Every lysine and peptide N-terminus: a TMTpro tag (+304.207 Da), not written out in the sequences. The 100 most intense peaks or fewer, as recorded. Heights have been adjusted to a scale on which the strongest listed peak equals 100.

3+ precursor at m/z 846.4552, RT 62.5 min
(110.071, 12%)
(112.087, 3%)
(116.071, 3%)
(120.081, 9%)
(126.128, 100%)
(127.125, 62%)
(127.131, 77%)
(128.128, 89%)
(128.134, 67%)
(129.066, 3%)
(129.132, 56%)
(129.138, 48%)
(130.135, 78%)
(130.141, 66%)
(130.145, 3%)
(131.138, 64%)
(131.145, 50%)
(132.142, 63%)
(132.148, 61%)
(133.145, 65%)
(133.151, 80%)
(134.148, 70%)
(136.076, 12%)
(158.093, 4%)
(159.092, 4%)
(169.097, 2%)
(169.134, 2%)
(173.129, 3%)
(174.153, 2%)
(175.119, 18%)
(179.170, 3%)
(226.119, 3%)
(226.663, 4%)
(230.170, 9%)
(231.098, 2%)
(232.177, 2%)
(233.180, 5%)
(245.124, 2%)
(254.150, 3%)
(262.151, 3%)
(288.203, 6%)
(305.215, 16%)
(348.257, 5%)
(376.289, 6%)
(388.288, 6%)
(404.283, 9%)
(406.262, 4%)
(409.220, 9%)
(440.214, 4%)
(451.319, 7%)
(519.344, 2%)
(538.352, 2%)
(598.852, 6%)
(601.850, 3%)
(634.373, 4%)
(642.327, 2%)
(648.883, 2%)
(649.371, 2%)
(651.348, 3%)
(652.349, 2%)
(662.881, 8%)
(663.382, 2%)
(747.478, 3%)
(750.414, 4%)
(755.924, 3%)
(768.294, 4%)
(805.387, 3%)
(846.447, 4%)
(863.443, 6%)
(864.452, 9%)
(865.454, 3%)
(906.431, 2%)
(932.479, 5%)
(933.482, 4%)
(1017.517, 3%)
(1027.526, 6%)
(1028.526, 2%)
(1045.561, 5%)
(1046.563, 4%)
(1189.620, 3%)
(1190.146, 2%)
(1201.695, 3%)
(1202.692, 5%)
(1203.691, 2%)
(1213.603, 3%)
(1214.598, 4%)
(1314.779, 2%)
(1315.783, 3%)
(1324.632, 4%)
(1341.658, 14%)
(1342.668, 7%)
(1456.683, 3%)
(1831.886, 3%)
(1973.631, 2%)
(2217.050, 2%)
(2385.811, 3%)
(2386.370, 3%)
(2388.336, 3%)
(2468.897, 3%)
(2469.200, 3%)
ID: VMNKDQWYNVLEFSR 99%
Mods: only the fixed ones; Error: +1.7 ppm; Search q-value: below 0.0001; Protein: DCN1-like protein 5 (DCUN1D5, Q9BTE7); Residues: 191-205; Organism: Homo sapiens; Observed mass: 2536.344 Da; Residues the ladder does not order: M2-N3, L11-E12
Peak identities: 112.09 R-NH3 immonium; 120.08 F immonium; 126.13 tag reporter; 127.13 tag reporter; 127.13 tag reporter; 128.13 tag reporter; 128.13 tag reporter; 129.13 tag reporter; 129.14 tag reporter; 130.14 tag reporter; 130.14 tag reporter; 130.15 tag reporter; 131.14 tag reporter; 131.15 tag reporter; 132.14 tag reporter; 132.15 tag reporter; 133.15 tag reporter; 133.15 tag reporter; 134.15 tag reporter; 136.08 Y immonium; 158.09 y1-NH3+; 159.09 W immonium; 175.12 y1+; 245.12 y2-NH3+; 262.15 y2+; 305.22 cleaved tag; 376.29 a1+; 404.28 b1+; 409.22 y3+; 598.85 b5++; 649.37 b3+; 651.35 y5+; 652.35 y5+ isotope; 662.88 b6++; 663.38 b6++ isotope; 750.41 y6+; 755.92 b7++; 864.45 y7+; 865.45 y7+ isotope; 1027.53 y8+; 1028.53 y8+ isotope; 1213.60 y9+; 1214.60 y9+ isotope; 1324.63 y10-NH3+; 1341.66 y10+; 1342.67 y10+ isotope; 1456.68 y11+

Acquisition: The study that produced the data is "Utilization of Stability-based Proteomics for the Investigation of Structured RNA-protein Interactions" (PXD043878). This one is from Homo sapiens. Experimental condition: strain: LNCaP; material: nuclear lysate. Digestion of the proteins employed trypsin. The mass spectrometer used was Orbitrap Exploris 480, with HCD as the fragmentation method.